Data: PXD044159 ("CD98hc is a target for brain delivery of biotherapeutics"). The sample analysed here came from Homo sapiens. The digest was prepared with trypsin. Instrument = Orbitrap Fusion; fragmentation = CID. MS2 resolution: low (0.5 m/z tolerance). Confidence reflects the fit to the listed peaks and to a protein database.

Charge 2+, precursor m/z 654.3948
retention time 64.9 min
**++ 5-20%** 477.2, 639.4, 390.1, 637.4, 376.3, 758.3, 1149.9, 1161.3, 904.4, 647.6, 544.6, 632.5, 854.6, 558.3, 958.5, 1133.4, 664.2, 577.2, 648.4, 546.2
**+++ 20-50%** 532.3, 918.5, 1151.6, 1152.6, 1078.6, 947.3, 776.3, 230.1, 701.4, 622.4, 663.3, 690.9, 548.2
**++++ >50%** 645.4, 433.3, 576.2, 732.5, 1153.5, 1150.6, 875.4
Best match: [TMT6plex]-C[Carbamidomethyl]SVSLVGK[TMT6plex] (confidence 99%)
PTMs: a TMT 6/10/11-plex tag on the N-terminus, carbamidomethylation on C1 and a TMT 6/10/11-plex tag on K8
Calculated monoisotopic mass: 1306.7685 Da
Precursor error: +5.0 ppm
Backbone bonds with an ion: 7 of 7
Protein: Four and a half LIM domains protein 5 (FHL5, Q5TD97)
Species: Homo sapiens
Peaks accounted for:
ion	m/z
y1+	376.3
y2+	433.3
y3+	532.3
y5+	732.5
y7+	918.5
b1+	390.1
b2+	477.2
b3+	576.2
b4+	663.3
b5+	776.3
b6+	875.4
b3-H2O+	558.3
b5-H2O+	758.3
a3+	548.2
a7+	904.4
b3+ isotope	577.2
b4+ isotope	664.2